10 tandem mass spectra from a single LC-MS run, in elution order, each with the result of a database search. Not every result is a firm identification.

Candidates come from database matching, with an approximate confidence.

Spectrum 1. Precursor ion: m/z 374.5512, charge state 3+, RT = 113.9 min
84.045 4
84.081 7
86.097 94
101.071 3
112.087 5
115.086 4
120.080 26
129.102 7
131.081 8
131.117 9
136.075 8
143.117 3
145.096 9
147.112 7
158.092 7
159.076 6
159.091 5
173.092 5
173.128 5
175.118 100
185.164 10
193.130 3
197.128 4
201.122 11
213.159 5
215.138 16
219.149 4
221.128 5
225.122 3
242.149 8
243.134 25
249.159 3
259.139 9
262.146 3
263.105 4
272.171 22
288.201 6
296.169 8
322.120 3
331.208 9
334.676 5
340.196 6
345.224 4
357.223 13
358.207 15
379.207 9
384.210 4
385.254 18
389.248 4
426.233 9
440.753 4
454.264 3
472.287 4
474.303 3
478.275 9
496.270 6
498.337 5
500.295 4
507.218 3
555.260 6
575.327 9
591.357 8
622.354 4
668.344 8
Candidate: LQLVLAH[Carbamidomethyl]DR
ID confidence: weak, 60%
Next best: LQLVLAHD[Carbamidomethyl]R - very weak, 10%
The doubt is over which residue is modified.
Labelled peaks under the best match:
84.045 4 Imm-Q-17
84.081 7 ?
86.097 94 Imm-L/I
101.071 3 Imm-Q
112.087 5 Imm-R-17
115.086 4 ?
120.080 26 ?
129.102 7 ?
131.081 8 ?
131.117 9 ?
136.075 8 ?
143.117 3 ?
145.096 9 ?
147.112 7 ?
158.092 7 y1-17
159.076 6 ?
159.091 5 ?
173.092 5 ?
173.128 5 ?
175.118 100 y1
185.164 10 ?
193.130 3 ?
197.128 4 ?
201.122 11 ?
213.159 5 ?
215.138 16 ?
219.149 4 ?
221.128 5 ?
225.122 3 b2-17
242.149 8 b2
243.134 25 ?
249.159 3 ?
259.139 9 ?
262.146 3 ?
263.105 4 ?
272.171 22 ?
288.201 6 ?
296.169 8 ?
322.120 3 ?
331.208 9 ?
334.676 5 y5(2+)
340.196 6 ?
345.224 4 ?
357.223 13 ?
358.207 15 ?
379.207 9 int LAH[Carbamidomethyl]
384.210 4 y6(2+)
385.254 18 ?
389.248 4 ?
426.233 9 ?
440.753 4 y7(2+)
454.264 3 ?
472.287 4 ?
474.303 3 ?
478.275 9 int VLAH[Carbamidomethyl]
496.270 6 y8-17(2+)
498.337 5 ?
500.295 4 ?
507.218 3 ?
555.260 6 y4
575.327 9 ?
591.357 8 ?
622.354 4 ?
668.344 8 y5

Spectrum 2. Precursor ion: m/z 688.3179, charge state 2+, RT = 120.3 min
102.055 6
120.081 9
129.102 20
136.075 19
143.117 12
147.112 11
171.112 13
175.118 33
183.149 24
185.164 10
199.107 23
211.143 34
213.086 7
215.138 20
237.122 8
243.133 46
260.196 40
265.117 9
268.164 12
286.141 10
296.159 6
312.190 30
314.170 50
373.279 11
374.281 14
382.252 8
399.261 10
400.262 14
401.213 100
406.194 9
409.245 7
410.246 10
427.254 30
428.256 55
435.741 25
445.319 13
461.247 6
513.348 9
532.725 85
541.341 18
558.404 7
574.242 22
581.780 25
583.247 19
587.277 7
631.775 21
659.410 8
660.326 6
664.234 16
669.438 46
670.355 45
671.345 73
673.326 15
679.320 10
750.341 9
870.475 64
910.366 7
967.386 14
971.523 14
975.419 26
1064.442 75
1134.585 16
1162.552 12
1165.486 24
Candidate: none found

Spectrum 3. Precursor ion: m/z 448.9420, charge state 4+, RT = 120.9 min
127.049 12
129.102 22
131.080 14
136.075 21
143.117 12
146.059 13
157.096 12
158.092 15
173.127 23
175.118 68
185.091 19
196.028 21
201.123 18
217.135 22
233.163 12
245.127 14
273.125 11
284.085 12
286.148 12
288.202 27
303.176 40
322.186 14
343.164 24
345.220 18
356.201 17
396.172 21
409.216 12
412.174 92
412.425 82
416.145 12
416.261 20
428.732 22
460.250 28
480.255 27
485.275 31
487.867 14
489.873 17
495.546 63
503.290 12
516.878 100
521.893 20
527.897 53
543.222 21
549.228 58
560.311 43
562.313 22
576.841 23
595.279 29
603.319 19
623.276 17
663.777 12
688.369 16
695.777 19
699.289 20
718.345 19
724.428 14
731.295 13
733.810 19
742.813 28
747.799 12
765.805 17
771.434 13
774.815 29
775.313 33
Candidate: FPSASDM[Oxidation]ESVQGSIQR plus a calcium ion in place of two protons (+37.947 Da), site not determined
ID confidence: strong, 90%
Labelled peaks:
127.049 12 ?
129.102 22 ?
131.080 14 ?
136.075 21 ?
143.117 12 ?
146.059 13 ?
157.096 12 ?
158.092 15 y1-17
173.127 23 ?
175.118 68 y1
185.091 19 ?
196.028 21 ?
201.123 18 ?
217.135 22 a2
233.163 12 ?
245.127 14 b2
273.125 11 ?
284.085 12 ?
286.148 12 y2-17
288.202 27 ?
303.176 40 y2
322.186 14 ?
343.164 24 ?
345.220 18 ?
356.201 17 ?
396.172 21 ?
409.216 12 ?
412.174 92 y15(4+)
412.425 82 y15(4+) 13C
416.145 12 ?
416.261 20 y3
428.732 22 y8-18(2+)
460.250 28 ?
480.255 27 ?
485.275 31 y4-18
487.867 14 ?
489.873 17 ?
495.546 63 ?
503.290 12 y4
516.878 100 ?
521.893 20 ?
527.897 53 ?
543.222 21 ?
549.228 58 ?
560.311 43 y5
562.313 22 ?
576.841 23 ?
595.279 29 ?
603.319 19 ?
623.276 17 ?
663.777 12 y12-64(2+)
688.369 16 y6
695.777 19 y12(2+)
699.289 20 ?
718.345 19 ?
724.428 14 ?
731.295 13 y13(2+)
733.810 19 ?
742.813 28 y14-64(2+)
747.799 12 ?
765.805 17 y14-18(2+)
771.434 13 ?
774.815 29 y14(2+)
775.313 33 y14(2+) 13C

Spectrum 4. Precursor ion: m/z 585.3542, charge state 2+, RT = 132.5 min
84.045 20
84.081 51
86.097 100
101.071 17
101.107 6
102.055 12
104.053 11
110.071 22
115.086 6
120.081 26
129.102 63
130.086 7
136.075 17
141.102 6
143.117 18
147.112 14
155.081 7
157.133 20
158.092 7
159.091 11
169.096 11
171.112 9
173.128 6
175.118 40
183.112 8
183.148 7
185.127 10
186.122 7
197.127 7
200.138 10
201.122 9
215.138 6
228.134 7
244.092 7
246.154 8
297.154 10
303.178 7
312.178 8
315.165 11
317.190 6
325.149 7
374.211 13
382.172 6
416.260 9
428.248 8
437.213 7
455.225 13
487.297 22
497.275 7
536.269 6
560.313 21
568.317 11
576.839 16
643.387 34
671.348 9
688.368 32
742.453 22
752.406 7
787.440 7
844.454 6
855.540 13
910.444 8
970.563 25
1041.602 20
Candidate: KADLVNLVAAR
ID confidence: very strong, 99%
Mods: none
Mass error: +0.9 ppm
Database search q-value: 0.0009
Order not fixed by the main ion series: N6-L7
Labelled peaks:
84.045 20 ?
84.081 51 Imm-K-17
86.097 100 Imm-L/I
101.071 17 ?
101.107 6 a1
102.055 12 ?
104.053 11 ?
110.071 22 ?
115.086 6 ?
120.081 26 ?
129.102 63 ?
130.086 7 ?
136.075 17 ?
141.102 6 ?
143.117 18 ?
147.112 14 ?
155.081 7 ?
157.133 20 ?
158.092 7 y1-17
159.091 11 ?
169.096 11 ?
171.112 9 ?
173.128 6 ?
175.118 40 y1
183.112 8 b2-17
183.148 7 ?
185.127 10 ?
186.122 7 ?
197.127 7 ?
200.138 10 b2
201.122 9 ?
215.138 6 ?
228.134 7 ?
244.092 7 ?
246.154 8 y2
297.154 10 b3-18
303.178 7 ?
312.178 8 b6-18(2+)
315.165 11 b3
317.190 6 y3
325.149 7 ?
374.211 13 ?
382.172 6 ?
416.260 9 y4
428.248 8 b4
437.213 7 ?
455.225 13 ?
487.297 22 ?
497.275 7 ?
536.269 6 ?
560.313 21 ?
568.317 11 ?
576.839 16 parent-17(2+)
643.387 34 y6
671.348 9 ?
688.368 32 ?
742.453 22 y7
752.406 7 ?
787.440 7 ?
844.454 6 ?
855.540 13 y8
910.444 8 ?
970.563 25 y9
1041.602 20 y10

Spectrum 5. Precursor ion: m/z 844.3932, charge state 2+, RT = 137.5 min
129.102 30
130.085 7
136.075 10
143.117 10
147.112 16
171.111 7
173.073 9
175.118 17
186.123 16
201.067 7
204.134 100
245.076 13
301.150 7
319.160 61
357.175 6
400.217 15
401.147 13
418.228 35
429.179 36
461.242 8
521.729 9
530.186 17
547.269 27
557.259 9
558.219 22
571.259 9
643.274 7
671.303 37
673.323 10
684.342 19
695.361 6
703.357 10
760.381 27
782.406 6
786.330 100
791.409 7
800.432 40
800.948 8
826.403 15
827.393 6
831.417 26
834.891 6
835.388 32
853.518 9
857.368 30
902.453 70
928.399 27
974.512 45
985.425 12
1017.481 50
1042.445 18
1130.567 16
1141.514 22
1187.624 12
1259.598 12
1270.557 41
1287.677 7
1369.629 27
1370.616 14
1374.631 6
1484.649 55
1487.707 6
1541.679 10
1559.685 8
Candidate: M[Oxidation]AIDEIN[Ammonia-loss]AAGGVEVDGK
ID confidence: moderate, 75%
Labelled peaks:
129.102 30 y1-18
130.085 7 y1-17
136.075 10 ?
143.117 10 ?
147.112 16 y1
171.111 7 ?
173.073 9 ?
175.118 17 ?
186.123 16 y2-18
201.067 7 b2-18
204.134 100 y2
245.076 13 int DE
301.150 7 y3-18
319.160 61 y3
357.175 6 ?
400.217 15 y4-18
401.147 13 ?
418.228 35 y4
429.179 36 b4-18
461.242 8 ?
521.729 9 ?
530.186 17 ?
547.269 27 y5
557.259 9 ?
558.219 22 b5-18
571.259 9 ?
643.274 7 ?
671.303 37 b6-18
673.323 10 ?
684.342 19 ?
695.361 6 ?
703.357 10 y7
760.381 27 y8
782.406 6 ?
786.330 100 b7
791.409 7 ?
800.432 40 ?
800.948 8 ?
826.403 15 ?
827.393 6 ?
831.417 26 y9
834.891 6 ?
835.388 32 parent-18(2+)
853.518 9 ?
857.368 30 b8
902.453 70 y10
928.399 27 b9
974.512 45 ?
985.425 12 b10
1017.481 50 ?
1042.445 18 b11
1130.567 16 ?
1141.514 22 b12
1187.624 12 ?
1259.598 12 ?
1270.557 41 b13
1287.677 7 ?
1369.629 27 b14
1370.616 14 ?
1374.631 6 ?
1484.649 55 b15
1487.707 6 ?
1541.679 10 b16
1559.685 8 ?

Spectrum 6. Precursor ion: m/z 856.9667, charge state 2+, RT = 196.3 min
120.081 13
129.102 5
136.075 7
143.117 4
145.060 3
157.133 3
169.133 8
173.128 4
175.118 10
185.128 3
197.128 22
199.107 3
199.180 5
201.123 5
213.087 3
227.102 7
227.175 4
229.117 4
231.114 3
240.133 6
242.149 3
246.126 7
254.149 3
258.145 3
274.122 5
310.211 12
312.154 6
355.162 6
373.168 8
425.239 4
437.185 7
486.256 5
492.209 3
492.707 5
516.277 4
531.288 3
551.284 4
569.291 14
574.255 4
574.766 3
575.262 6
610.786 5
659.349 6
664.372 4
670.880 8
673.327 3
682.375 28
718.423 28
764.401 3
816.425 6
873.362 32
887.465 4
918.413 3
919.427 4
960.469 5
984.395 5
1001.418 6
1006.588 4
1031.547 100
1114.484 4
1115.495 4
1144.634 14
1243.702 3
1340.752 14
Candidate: unknown

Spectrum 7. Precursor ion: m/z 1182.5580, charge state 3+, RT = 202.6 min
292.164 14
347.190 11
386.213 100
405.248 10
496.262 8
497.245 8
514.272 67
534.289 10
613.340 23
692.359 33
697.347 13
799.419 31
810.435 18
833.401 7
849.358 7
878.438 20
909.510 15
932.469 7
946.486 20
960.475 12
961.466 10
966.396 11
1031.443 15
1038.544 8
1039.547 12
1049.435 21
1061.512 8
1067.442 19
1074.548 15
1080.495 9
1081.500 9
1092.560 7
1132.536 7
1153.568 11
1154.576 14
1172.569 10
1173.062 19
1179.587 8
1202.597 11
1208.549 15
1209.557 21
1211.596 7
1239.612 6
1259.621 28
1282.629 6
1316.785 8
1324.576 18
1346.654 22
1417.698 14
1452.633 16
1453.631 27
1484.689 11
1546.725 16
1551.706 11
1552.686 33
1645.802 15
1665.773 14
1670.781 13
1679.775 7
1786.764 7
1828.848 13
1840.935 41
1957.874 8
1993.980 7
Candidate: AETSSSSSQTTPETGTYAIVEASGQQFWVQPNR as its M+1 isotope
ID confidence: very strong, 99%
Mods: none
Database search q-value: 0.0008
Order not fixed by the main ion series: A1-T10, P12-A18, P31-R33
Labelled peaks:
292.164 14 ?
347.190 11 ?
386.213 100 y3
405.248 10 ?
496.262 8 y4-18
497.245 8 y4-17
514.272 67 y4
534.289 10 ?
613.340 23 y5
692.359 33 ?
697.347 13 ?
799.419 31 y6
810.435 18 ?
833.401 7 ?
849.358 7 ?
878.438 20 ?
909.510 15 ?
932.469 7 ?
946.486 20 y7
960.475 12 ?
961.466 10 ?
966.396 11 b10
1031.443 15 ?
1038.544 8 ?
1039.547 12 ?
1049.435 21 b11-18
1061.512 8 ?
1067.442 19 b11
1074.548 15 y8
1080.495 9 ?
1081.500 9 ?
1092.560 7 ?
1132.536 7 ?
1153.568 11 ?
1154.576 14 ?
1172.569 10 ?
1173.062 19 ?
1179.587 8 ?
1202.597 11 y9
1208.549 15 ?
1209.557 21 ?
1211.596 7 ?
1239.612 6 y22(2+)
1259.621 28 y10
1282.629 6 ?
1316.785 8 ?
1324.576 18 ?
1346.654 22 y11
1417.698 14 y12
1452.633 16 ?
1453.631 27 ?
1484.689 11 ?
1546.725 16 y13
1551.706 11 ?
1552.686 33 ?
1645.802 15 y14
1665.773 14 ?
1670.781 13 ?
1679.775 7 ?
1786.764 7 b18
1828.848 13 ?
1840.935 41 ?
1957.874 8 ?
1993.980 7 ?

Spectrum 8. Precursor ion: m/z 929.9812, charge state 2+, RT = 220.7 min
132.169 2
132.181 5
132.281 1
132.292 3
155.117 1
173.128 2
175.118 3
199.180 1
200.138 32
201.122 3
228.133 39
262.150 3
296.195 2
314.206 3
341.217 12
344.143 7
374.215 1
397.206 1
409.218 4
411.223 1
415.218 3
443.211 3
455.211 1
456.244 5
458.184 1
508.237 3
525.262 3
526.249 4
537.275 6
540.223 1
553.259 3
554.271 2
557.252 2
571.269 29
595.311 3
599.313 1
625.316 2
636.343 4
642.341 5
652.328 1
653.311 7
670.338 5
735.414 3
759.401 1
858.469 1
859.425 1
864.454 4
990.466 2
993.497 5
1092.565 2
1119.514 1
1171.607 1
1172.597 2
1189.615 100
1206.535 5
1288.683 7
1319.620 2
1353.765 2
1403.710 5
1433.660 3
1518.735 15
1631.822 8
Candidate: [Carbamidomethyl]-GLIDDVPVEEVVQFSR
ID confidence: moderate, 65%
Labelled peaks:
132.169 2 ?
132.181 5 ?
132.281 1 ?
132.292 3 ?
155.117 1 ?
173.128 2 ?
175.118 3 y1
199.180 1 ?
200.138 32 a2
201.122 3 ?
228.133 39 b2
262.150 3 y2
296.195 2 int VPV
314.206 3 ?
341.217 12 b3
344.143 7 int IDD
374.215 1 ?
397.206 1 ?
409.218 4 y3
411.223 1 int DVPV
415.218 3 ?
443.211 3 int IDDV
455.211 1 int PVEE
456.244 5 b4
458.184 1 ?
508.237 3 ?
525.262 3 ?
526.249 4 ?
537.275 6 y4
540.223 1 ?
553.259 3 b5-18
554.271 2 ?
557.252 2 ?
571.269 29 b5
595.311 3 y10(2+)
599.313 1 ?
625.316 2 ?
636.343 4 y5
642.341 5 a6
652.328 1 b6-18
653.311 7 ?
670.338 5 b6
735.414 3 y6
759.401 1 ?
858.469 1 ?
859.425 1 ?
864.454 4 y7
990.466 2 ?
993.497 5 y8
1092.565 2 y9
1119.514 1 ?
1171.607 1 y10-18
1172.597 2 y10-17
1189.615 100 y10
1206.535 5 ?
1288.683 7 y11
1319.620 2 ?
1353.765 2 ?
1403.710 5 y12
1433.660 3 ?
1518.735 15 y13
1631.822 8 y14

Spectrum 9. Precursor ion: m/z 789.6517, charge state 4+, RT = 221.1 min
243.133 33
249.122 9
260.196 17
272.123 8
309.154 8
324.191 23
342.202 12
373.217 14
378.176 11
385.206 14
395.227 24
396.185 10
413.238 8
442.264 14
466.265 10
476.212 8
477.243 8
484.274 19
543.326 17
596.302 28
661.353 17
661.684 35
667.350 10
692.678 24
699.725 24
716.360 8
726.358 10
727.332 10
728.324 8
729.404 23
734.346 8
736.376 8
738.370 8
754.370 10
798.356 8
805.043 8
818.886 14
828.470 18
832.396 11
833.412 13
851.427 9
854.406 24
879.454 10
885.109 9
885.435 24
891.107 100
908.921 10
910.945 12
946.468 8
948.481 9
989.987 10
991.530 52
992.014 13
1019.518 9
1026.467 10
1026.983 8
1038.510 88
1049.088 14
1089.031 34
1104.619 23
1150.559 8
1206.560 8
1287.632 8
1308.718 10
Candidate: ELVAAPPNSVTPSALAESAAQMAHEHGLDLK as its M+1 isotope
ID confidence: very strong, 99%
Mods: none
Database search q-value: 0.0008
Order not fixed by the main ion series: E1-L2, P7-S9, S18-Q21, H24-D29, L30-K31
Labelled peaks:
243.133 33 b2
249.122 9 ?
260.196 17 y2
272.123 8 ?
309.154 8 int PPN
324.191 23 b3-18
342.202 12 b3
373.217 14 ?
378.176 11 ?
385.206 14 int SVTP
395.227 24 b4-18
396.185 10 int PPNS
413.238 8 b4
442.264 14 ?
466.265 10 b5-18
476.212 8 ?
477.243 8 ?
484.274 19 b5
543.326 17 ?
596.302 28 int PPNSVT
661.353 17 ?
661.684 35 ?
667.350 10 ?
692.678 24 y20(3+)
699.725 24 ?
716.360 8 ?
726.358 10 y21(3+)
727.332 10 ?
728.324 8 ?
729.404 23 ?
734.346 8 ?
736.376 8 ?
738.370 8 ?
754.370 10 y14(2+)
798.356 8 ?
805.043 8 ?
818.886 14 y15(2+)
828.470 18 ?
832.396 11 ?
833.412 13 ?
851.427 9 ?
854.406 24 y16(2+)
879.454 10 b9
885.109 9 ?
885.435 24 ?
891.107 100 y26(3+)
908.921 10 ?
910.945 12 y17(2+)
946.468 8 y18(2+)
948.481 9 y8
989.987 10 y19(2+)
991.530 52 ?
992.014 13 ?
1019.518 9 y9
1026.467 10 ?
1026.983 8 ?
1038.510 88 y20(2+)
1049.088 14 ?
1089.031 34 y21(2+)
1104.619 23 ?
1150.559 8 y10
1206.560 8 ?
1287.632 8 y25(2+)
1308.718 10 ?

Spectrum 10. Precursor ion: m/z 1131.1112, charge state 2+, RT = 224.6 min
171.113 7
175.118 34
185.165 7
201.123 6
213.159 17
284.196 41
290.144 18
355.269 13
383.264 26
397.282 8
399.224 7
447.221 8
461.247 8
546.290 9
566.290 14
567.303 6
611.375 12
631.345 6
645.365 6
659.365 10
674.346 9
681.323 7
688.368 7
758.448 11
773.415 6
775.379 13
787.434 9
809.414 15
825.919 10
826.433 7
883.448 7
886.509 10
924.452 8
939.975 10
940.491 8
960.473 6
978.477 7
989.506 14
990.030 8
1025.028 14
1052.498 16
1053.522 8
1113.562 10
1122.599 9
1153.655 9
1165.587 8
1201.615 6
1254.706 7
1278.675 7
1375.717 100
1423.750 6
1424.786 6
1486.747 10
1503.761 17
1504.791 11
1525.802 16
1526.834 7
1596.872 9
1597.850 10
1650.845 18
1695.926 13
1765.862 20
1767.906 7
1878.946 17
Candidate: no confident match

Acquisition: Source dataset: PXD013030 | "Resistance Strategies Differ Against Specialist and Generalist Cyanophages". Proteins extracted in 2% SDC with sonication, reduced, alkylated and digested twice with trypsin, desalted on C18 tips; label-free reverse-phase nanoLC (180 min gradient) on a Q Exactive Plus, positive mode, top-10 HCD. The sample: organism: Synechococcus; treatment: cyanophage infection. Peptides were produced with trypsin as the protease. Fragmented using HCD.